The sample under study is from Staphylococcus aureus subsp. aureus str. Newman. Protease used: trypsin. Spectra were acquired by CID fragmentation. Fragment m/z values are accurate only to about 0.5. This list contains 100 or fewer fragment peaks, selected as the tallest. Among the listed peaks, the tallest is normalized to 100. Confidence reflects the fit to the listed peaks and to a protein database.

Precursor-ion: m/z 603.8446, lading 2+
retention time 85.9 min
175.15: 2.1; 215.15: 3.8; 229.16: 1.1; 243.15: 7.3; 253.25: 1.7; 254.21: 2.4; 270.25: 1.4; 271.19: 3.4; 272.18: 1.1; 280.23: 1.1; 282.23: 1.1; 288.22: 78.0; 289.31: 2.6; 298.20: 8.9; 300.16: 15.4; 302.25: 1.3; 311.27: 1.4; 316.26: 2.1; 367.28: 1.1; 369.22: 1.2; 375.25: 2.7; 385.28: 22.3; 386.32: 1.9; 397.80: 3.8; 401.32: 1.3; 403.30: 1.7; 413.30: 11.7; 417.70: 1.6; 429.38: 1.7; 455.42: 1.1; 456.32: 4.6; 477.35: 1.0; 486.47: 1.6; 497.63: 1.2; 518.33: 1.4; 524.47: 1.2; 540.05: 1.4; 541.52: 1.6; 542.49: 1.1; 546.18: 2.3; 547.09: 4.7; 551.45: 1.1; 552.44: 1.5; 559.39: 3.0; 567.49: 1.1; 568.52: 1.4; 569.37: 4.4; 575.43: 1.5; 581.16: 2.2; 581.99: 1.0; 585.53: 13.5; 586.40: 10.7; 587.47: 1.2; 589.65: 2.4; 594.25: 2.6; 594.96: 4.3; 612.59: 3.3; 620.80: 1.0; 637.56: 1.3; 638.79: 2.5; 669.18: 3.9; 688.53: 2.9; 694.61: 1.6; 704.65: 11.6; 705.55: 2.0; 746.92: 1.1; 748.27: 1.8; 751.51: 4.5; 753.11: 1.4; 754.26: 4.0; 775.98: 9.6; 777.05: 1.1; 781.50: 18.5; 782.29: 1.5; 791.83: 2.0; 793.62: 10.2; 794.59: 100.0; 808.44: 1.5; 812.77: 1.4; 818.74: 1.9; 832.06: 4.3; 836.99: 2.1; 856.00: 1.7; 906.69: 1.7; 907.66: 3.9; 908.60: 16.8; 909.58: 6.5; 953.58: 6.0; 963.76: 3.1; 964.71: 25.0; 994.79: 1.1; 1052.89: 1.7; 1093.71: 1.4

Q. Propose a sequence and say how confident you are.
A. LEGLPQISDVK[Label:13C(6)15N(2)], firm

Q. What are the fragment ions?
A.
215.15: a2
243.15: b2
254.21: y2
300.16: b3
385.28: a4
397.80: y7++
413.30: b4
456.32: y4
569.37: y5
594.96: parent-H2O++
751.51: b7
794.59: y7
907.66: y8
953.58: b9
964.71: y9

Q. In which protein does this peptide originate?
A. UDP-N-acetylglucosamine 1-carboxyvinyltransferase 2 (murA2, P65456), residues 43 to 53.

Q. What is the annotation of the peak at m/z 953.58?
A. The identity of the m/z 953.58 peak is b9: the first 9 residues (LEGLPQISD), charge 1+.

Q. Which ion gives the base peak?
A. The ion at m/z 794.59 is y7, corresponding to the last 7 residues (PQISDVK), charge 1+.